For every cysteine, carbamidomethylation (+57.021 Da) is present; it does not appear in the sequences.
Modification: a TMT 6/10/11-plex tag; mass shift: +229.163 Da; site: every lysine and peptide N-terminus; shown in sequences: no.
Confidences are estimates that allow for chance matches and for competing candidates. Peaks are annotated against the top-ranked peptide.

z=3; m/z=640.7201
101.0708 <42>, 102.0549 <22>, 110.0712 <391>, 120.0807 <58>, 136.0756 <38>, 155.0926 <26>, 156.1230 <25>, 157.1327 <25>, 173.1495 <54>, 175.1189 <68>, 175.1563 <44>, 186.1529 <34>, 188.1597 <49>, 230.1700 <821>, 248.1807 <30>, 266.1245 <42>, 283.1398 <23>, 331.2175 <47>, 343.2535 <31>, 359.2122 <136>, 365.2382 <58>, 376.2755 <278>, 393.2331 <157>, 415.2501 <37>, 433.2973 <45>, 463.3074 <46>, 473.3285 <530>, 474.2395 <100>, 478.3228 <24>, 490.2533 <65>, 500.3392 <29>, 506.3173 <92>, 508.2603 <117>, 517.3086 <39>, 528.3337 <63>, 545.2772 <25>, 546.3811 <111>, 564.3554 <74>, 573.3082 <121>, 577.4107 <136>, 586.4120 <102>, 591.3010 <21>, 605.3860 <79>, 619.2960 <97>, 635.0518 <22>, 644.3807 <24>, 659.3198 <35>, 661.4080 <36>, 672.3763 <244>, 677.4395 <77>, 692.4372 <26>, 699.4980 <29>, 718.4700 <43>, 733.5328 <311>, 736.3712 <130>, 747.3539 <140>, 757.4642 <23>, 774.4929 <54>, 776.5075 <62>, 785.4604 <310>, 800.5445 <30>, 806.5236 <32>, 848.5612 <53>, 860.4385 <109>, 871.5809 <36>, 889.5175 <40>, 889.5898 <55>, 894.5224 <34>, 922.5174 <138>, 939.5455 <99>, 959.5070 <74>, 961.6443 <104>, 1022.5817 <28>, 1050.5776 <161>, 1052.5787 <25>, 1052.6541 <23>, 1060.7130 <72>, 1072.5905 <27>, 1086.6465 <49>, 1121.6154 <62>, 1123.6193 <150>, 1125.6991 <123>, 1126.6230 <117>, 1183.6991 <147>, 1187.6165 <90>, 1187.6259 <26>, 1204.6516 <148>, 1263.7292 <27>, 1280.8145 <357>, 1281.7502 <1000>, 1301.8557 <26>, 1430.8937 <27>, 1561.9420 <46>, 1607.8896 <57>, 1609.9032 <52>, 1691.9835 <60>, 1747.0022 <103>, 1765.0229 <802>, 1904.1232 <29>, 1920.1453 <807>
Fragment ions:
376.2755,y(1)
733.5328,y(2)
848.5612,y(3)
961.6443,y(4)
1060.7130,y(5)
1301.8557,y(7)
1430.8937,y(8)
1561.9420,y(9)
359.2122,b(1)
490.2533,b(2)
619.2960,b(3)
747.3539,b(4)
860.4385,b(5)
959.5070,b(6)
1072.5905,b(7)
1187.6165,b(8)
331.2175,a(1)
591.3010,a(3)
1920.1453,p
101.0708,immonium Q
102.0549,immonium E
230.1700,intact tag
Putative peptide: EMEQLVLDKK
P(correct): 99%
Alternatives: none in contention
Mods: only the fixed ones; Explained intensity: 30%; Backbone bonds with an ion: 9 of 9; Protein's organism: Homo sapiens

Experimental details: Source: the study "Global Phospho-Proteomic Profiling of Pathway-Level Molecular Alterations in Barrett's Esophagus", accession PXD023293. Sample organism: Homo sapiens. Sample conditions: material: esophageal biopsy; multiplexed: Barrett's esophagus, paired adjacent normal and non-Barrett's control biopsies. Protein cleavage by trypsin. Measured on Q Exactive HF-X. Note that fragments of known charge are reported as if singly charged.